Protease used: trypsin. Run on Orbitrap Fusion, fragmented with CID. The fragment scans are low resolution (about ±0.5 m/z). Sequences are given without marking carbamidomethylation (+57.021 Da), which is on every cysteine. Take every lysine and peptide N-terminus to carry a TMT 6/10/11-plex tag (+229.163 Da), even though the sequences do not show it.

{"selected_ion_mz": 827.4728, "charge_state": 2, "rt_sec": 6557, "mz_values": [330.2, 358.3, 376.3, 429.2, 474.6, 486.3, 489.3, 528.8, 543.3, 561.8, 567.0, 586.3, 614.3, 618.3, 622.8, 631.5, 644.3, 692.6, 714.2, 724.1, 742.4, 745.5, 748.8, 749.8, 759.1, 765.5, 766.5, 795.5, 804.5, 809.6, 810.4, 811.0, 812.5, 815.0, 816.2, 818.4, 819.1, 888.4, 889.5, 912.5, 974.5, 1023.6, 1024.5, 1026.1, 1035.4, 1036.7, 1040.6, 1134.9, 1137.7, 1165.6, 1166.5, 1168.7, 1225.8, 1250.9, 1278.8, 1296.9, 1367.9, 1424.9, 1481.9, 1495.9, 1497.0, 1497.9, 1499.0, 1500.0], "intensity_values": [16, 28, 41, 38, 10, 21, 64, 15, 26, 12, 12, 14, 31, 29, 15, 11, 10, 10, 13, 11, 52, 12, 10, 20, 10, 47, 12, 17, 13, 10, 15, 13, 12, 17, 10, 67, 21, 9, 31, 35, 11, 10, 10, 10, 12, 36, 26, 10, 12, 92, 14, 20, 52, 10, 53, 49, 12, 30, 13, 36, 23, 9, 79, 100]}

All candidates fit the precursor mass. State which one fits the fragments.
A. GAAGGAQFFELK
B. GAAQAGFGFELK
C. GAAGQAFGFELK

A

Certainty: near certain, 99%
Ions assigned: 376.3 is y1, 489.3 is y2, 618.3 is y3, 765.5 is y4, 912.5 is y5, 1040.6 is y6, 1168.7 is y8, 1225.8 is y9, 1296.9 is y10, 1367.9 is y11, 358.3 is b2, 429.2 is b3, 486.3 is b4, 543.3 is b5, 614.3 is b6, 742.4 is b7, 889.5 is b8, 1036.7 is b9, 1165.6 is b10, 1278.8 is b11, 1023.6 is y6-NH3, 330.2 is a2, 818.4 is precursor-H2O²⁺, 766.5 is y4+i, 1166.5 is b10+i